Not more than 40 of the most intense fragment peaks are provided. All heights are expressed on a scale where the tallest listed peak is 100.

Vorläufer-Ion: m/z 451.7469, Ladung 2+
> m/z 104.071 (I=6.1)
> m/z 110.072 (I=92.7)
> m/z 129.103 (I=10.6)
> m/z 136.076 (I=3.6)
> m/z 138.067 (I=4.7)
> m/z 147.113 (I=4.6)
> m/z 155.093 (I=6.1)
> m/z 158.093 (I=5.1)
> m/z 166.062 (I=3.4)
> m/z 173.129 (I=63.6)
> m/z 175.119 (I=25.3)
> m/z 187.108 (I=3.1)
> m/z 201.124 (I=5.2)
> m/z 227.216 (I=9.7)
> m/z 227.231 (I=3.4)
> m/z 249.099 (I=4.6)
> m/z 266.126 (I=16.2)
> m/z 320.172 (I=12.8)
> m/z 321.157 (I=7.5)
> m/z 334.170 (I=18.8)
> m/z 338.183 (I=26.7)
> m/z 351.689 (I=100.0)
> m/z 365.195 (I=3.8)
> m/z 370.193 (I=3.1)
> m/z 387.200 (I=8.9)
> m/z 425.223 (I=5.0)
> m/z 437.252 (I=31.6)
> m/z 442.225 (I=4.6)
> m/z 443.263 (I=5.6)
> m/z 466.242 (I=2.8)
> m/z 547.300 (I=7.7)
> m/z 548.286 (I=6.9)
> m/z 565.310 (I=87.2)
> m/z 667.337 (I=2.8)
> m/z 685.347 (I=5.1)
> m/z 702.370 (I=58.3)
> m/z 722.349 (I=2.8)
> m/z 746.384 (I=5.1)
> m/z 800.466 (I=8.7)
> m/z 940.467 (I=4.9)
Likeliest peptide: SLHQVYR (prob. 99%)
Monoisotopic mass: 901.4770 Da | Intensity explained: 82% | Observed mass: 901.479 Da
Labelled peaks: 110.07 is immonium H | 136.08 is immonium Y | 158.09 is y1-NH3 | 173.13 is a2 | 175.12 is y1 | 201.12 is b2 | 266.13 is internal-HQ | 320.17 is b3-H2O | 321.16 is y2-NH3 | 338.18 is b3 | 351.69 is y5(2+) | 365.20 is internal-HQV | 437.25 is y3 | 466.24 is b4 | 547.30 is b5-H2O | 548.29 is b5-NH3 | 565.31 is b5 | 685.35 is y5-NH3 | 702.37 is y5

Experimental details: Organism: Danio rerio. Digestion of the proteins employed trypsin. The method of fragmentation was HCD.